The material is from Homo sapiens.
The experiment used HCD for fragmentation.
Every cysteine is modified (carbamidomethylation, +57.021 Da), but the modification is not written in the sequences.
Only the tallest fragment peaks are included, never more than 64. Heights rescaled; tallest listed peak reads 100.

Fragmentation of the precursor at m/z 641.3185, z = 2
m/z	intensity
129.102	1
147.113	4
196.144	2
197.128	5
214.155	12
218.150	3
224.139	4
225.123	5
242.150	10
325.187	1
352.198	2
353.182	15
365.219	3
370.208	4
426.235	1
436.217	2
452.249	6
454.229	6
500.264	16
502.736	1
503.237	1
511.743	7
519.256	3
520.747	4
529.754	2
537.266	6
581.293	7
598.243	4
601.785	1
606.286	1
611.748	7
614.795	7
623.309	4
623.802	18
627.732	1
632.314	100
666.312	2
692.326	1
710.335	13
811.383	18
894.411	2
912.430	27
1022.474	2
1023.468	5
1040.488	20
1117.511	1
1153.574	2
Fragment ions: y1 +K (147.113); y2 +A (218.150); y3 +F (365.219); y4 +S (452.249); y5 +E (581.293); y6 +E (710.335); y7 +T (811.383); y8 +T (912.430); y9 +Q (1040.488); y9^2 (520.747); y10 +L (1153.574); b2 +QL (242.150); b3 +Q (370.208); y1-H2O (129.102); y6-H2O (692.326); y8-H2O (894.411); y9-H2O (1022.474); y9-NH3 (1023.468); y9-H2O^2 (511.743); b2-H2O (224.139); b2-NH3 (225.123); b3-H2O (352.198); b3-NH3 (353.182); b4-NH3 (454.229); b10-H2O (1117.511); a2 (214.155); precursor-H2O^2 (632.314)
First choice: QLQTTEESFAK, probability 99%
Chemical formula: C55H88N14O21
Backbone bonds with an ion: 10 of 10
From protein: Protocadherin alpha-4 (PCDHA4, Q9UN74)
Residues: 785-795
Species: Homo sapiens
Order not fixed by the main ion series: none